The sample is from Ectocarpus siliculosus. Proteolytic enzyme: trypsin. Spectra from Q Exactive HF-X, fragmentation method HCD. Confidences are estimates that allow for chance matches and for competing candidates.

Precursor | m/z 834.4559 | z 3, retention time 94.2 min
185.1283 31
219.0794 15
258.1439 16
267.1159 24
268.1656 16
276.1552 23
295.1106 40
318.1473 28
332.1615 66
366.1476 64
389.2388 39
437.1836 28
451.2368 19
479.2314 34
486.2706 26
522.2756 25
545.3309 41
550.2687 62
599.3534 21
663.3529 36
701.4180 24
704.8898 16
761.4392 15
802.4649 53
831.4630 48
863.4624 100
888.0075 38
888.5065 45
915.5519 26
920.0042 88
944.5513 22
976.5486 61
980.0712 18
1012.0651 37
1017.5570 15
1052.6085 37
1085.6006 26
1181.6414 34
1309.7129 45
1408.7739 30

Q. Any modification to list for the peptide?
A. Yes, modified as follows: oxidation on M3 and oxidation on M9.

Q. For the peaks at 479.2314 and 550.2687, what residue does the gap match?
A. It works out to 71.0373, which fits alanine (A) (residue mass 71.0371).

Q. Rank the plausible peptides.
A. LAM(ox)FAILGM(ox)IVQEHITGVGVLEK
Confidence: almost certain
Alternative assignments: none

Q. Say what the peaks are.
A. 185.1283 (b2), 219.0794 (int AM(ox)), 258.1439 (y2-H2O), 267.1159 (int M(ox)F-CO), 268.1656 (b3-CH4SO), 276.1552 (y2), 295.1106 (int M(ox)F), 318.1473 (int LGM(ox)), 332.1615 (b3), 366.1476 (int AM(ox)F), 389.2388 (y3), 437.1836 (int AM(ox)FA), 451.2368 (a4), 479.2314 (b4), 486.2706 (b5-CH4SO), 522.2756 (a5), 545.3309 (y5), 550.2687 (b5), 599.3534 (b6-CH4SO), 663.3529 (b6), 701.4180 (y7), 704.8898 (y13++), 761.4392 (y14++), 802.4649 (y8), 831.4630 (y16-CH4SO++), 863.4624 (y16++), 888.0075 (y17-CH4SO++), 888.5065 (y17-CH4SO++ M+1), 915.5519 (y9), 920.0042 (y17++), 944.5513 (y18-CH4SO++), 976.5486 (y18++), 980.0712 (y19-CH4SO++), 1012.0651 (y19++), 1052.6085 (y10), 1085.6006 (y20++), 1181.6414 (y11), 1309.7129 (y12), 1408.7739 (y13)

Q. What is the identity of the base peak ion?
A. Peak at m/z 863.4624, assigned y16++: the last 16 residues (GMIVQEHITGVGVLEK), charge 2+.

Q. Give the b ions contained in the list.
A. b2, b3, b4, b5 and b6.